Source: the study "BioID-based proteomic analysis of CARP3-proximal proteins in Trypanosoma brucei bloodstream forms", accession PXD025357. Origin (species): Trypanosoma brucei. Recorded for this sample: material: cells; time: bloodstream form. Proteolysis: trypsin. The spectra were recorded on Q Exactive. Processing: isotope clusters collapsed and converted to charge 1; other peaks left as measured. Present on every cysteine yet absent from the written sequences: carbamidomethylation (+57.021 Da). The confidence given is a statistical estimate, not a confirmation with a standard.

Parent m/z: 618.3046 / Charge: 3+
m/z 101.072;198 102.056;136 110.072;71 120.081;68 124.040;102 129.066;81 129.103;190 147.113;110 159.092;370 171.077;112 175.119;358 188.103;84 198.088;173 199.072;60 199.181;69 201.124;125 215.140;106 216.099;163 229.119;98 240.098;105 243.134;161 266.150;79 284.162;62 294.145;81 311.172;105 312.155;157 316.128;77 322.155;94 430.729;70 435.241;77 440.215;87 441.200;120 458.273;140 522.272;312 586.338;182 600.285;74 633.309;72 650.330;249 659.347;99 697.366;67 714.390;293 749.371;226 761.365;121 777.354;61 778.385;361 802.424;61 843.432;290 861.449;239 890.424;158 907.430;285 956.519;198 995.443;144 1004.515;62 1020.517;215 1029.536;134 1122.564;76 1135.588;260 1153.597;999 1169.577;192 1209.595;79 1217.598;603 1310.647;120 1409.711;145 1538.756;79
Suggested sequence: GAWEVTSTSGKPTTSSEK
Estimated confidence: high, 90%
Calculated monoisotopic mass: 1851.8850 Da; Mass error: +3.7 ppm; From protein: non-specific serine/threonine protein kinase (10C8.160, Q587H5); Organism: Trypanosoma brucei; Neutral mass: 1851.892 Da
Fragment annotation: y1 = 147.113, y7 = 749.371, y11 = 1122.564, y12 = 1209.595, y13 = 1310.647, y14 = 1409.711, y15 = 1538.756, b2 = 129.066, y1-H2O = 129.103, y15-NH3++ = 761.365, a2 = 101.072, imm(E) = 102.056, imm(W) = 159.092